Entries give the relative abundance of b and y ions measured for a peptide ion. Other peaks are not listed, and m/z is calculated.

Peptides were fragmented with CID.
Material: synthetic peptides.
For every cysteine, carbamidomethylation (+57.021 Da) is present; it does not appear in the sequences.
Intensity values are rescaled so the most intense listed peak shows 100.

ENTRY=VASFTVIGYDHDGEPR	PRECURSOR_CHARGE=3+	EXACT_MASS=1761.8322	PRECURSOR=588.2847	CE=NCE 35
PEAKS
171.113/2 <b2>
258.145/1 <b3>
272.172/7 <y2>
355.664/1 <y6²⁺>
458.236/2 <y4>
494.710/4 <y8²⁺>
506.261/1 <b5>
523.220/8 <y9²⁺>
579.762/10 <y10²⁺>
605.329/1 <b6>
629.297/7 <y11²⁺>
679.820/21 <y12²⁺>
718.413/2 <b7>
746.341/2 <b14²⁺>
753.355/13 <y13²⁺>
775.435/1 <b8>
796.871/100 <y14²⁺>
832.389/13 <y15²⁺>

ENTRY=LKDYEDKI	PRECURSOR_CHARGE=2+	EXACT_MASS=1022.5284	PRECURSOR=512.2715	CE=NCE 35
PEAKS
242.186/20 <b2>
260.197/13 <y2>
357.213/14 <b3>
375.224/18 <y3>
382.677/4 <b6²⁺>
391.682/2 <y6²⁺>
446.724/44 <b7²⁺>
455.729/82 <y7²⁺>
504.266/38 <y4>
520.277/3 <b4>
649.319/18 <b5>
667.330/23 <y5>
764.346/32 <b6>
782.357/100 <y6>
892.441/23 <b7>
910.452/11 <y7>

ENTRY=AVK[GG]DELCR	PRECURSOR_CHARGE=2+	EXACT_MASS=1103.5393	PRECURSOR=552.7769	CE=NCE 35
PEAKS
171.113/1 <b2>
175.119/3 <y1>
335.150/8 <y2>
413.251/23 <b3>
448.234/8 <y3>
467.724/100 <y6²⁺>
517.258/10 <y7²⁺>
528.278/5 <b4>
577.276/10 <y4>
657.320/2 <b5>
692.303/42 <y5>
770.404/4 <b6>
930.435/4 <b7>
934.441/14 <y6>